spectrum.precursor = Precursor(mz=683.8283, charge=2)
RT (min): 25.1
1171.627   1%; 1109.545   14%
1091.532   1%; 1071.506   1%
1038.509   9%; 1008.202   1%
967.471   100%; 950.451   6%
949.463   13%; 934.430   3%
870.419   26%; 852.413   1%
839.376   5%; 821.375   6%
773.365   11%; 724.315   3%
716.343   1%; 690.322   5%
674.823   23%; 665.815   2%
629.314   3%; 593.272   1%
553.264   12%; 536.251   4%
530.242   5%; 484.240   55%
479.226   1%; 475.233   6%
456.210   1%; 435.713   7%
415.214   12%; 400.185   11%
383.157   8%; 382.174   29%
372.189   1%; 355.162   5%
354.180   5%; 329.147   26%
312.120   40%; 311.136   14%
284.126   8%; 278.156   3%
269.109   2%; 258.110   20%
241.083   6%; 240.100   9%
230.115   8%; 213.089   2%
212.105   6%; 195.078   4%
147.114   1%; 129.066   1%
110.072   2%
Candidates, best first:
1) QEAAPPGSVDHMK (near certain)
Modifications: none
Formula: C57H91N17O20S
Error: +5.4 ppm
Intensity explained: 90%
Protein: Cingulin (CGN, Q9P2M7)
Organism: Homo sapiens
Precursor neutral mass: 1365.642 Da
Order not fixed by the main ion series: Q1-E2
Assigned peaks:
- 110.072: immonium H
- 147.114: y1
- 230.115: a2
- 240.100: b2-H2O
- 241.083: b2-NH3
- 258.110: b2
- 269.109: int. HM
- 278.156: y2
- 311.136: b3-H2O
- 312.120: b3-NH3
- 329.147: b3
- 372.189: a4
- 382.174: b4-H2O
- 383.157: b4-NH3
- 400.185: b4
- 415.214: y3
- 435.713: y8^2
- 456.210: int. PGSVD
- 475.233: y9-H2O^2
- 479.226: b5-H2O
- 484.240: y9^2
- 530.242: y4
- 536.251: b11-H2O^2
- 553.264: int. PPGSVD
- 593.272: int. PGSVDH
- 629.314: y5
- 674.823: parent-H2O^2
- 716.343: y6
- 773.365: y7
- 852.413: y8-H2O
- 870.419: y8
- 934.430: b10-H2O
- 949.463: y9-H2O
- 950.451: y9-NH3
- 967.471: y9
- 1038.509: y10
- 1091.532: y11-H2O
- 1109.545: y11

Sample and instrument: Organism: Homo sapiens. Fragmentation mode: HCD.